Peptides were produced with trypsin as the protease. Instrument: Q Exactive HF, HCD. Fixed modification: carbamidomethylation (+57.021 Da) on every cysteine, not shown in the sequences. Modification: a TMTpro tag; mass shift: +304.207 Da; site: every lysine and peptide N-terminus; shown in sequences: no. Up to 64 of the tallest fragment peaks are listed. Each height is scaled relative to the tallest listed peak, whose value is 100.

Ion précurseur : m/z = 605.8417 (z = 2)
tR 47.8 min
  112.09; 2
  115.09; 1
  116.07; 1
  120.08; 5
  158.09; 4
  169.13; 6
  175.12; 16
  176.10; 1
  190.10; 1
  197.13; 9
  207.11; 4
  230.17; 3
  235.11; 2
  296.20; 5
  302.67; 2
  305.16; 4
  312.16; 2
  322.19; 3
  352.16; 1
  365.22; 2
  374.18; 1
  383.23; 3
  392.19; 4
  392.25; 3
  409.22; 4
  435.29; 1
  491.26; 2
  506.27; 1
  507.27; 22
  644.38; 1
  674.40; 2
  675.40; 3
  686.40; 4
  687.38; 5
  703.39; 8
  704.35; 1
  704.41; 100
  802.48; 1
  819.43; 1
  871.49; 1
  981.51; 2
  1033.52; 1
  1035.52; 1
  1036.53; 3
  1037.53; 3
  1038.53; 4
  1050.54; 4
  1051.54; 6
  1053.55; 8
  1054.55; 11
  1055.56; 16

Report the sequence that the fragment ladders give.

Precursor neutral mass is 1209.669 Da (m/z 605.8417, charge state 2+).

y series from the C-terminal end, starting value H2O + H+ (19.018):
y1 175.12: +156.10 = R
y2 322.19: +147.07 = F
y3 409.22: +87.03 = S
y? 704.41: +295.19 = an unassigned stretch
y? 819.43: +115.02 = D
MH+ minus the last y ion: 391.25 = S with the terminal +304.21

b ions: N-terminus first, starting mass one proton (1.007):
b1 392.25: +391.24 = S with the terminal +304.21
b2 507.27: +115.02 = D
b4 703.39: +196.12 = possibly P + V (order not shown)

Across the two ladders, b 703.39 to the complement of y 409.22: 99.07 = V

So far the sequence reads SD[196.12]VSFR, with masses in place of the unread parts.

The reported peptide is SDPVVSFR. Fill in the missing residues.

- PV: calculated 196.121, observed 196.12
Total: 1209.668 Da calculated, 1209.669 Da from the precursor.

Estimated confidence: secure
Annotated peaks:
y1	175.12
y2	322.19
y3	409.22
y6	704.41
y7	819.43
b1	392.25
b2	507.27
b4	703.39
y1-NH3	158.09
y2-NH3	305.16
y3-NH3	392.19
y4-NH3	491.26
y6-H2O	686.40
y6-NH3	687.38
b6-H2O	871.49
a4	675.40
int. PV-CO	169.13
int. PV	197.13
int. SF-CO	207.11
int. SF	235.11
int. PVV	296.20
int. DPV	312.16
int. PVVS	383.23
immonium R-NH3	112.09
immonium F	120.08